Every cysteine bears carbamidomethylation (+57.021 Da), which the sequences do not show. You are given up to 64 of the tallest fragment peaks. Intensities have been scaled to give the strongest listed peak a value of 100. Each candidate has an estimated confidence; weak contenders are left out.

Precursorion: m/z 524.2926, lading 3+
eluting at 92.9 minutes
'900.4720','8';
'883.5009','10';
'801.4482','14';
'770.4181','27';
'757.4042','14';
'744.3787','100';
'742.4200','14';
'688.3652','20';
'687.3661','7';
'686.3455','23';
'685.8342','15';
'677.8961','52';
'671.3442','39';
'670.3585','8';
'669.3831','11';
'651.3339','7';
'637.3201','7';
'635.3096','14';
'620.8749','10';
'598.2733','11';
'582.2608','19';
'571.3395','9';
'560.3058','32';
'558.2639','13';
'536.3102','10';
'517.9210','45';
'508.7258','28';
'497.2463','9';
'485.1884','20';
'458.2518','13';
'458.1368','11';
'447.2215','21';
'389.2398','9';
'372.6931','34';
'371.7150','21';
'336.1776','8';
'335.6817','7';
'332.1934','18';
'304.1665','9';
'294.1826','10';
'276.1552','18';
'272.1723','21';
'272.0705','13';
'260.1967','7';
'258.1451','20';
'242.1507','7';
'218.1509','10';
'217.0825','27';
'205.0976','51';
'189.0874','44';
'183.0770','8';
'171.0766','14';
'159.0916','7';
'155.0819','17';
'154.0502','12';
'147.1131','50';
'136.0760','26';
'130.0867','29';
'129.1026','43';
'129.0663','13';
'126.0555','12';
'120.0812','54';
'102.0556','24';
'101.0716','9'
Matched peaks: 101.0716 imm Q | 102.0556 imm E | 129.1026 y1-H2O | 130.0867 y1-NH3 | 147.1131 y1 | 189.0874 a2 | 217.0825 b2 | 218.1509 y2 | 332.1934 y3 | 335.6817 y6-H2O^2 | 336.1776 b6^2 | 447.2215 y4 | 558.2639 b5 | 560.3058 y5 | 620.8749 y11^2 | 669.3831 y12-NH3^2 | 670.3585 y6-H2O | 671.3442 b6 | 677.8961 y12^2 | 688.3652 y6 | 742.4200 y13^2 | 770.4181 b7 | 801.4482 y7 | 883.5009 b8
Proposed peptide: SENARLVLQIDNAK
Match confidence: 0.99
PTMs: none
Monoisotopic mass: 1569.8475 Da
Mass error: +5.4 ppm
Source protein: Keratin, type I cuticular Ha6 (KRT36, O76013)
Taxon: Homo sapiens
Precursor neutral mass: 1569.856 Da
Residues the ladder does not order: A4-R5

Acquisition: The analysed material came from Homo sapiens. Conditions of this sample: material: colorectal tissue, microdissected cells (FFPE); clinical group: cancer. The digestion used trypsin. MS/MS fragmentation: HCD.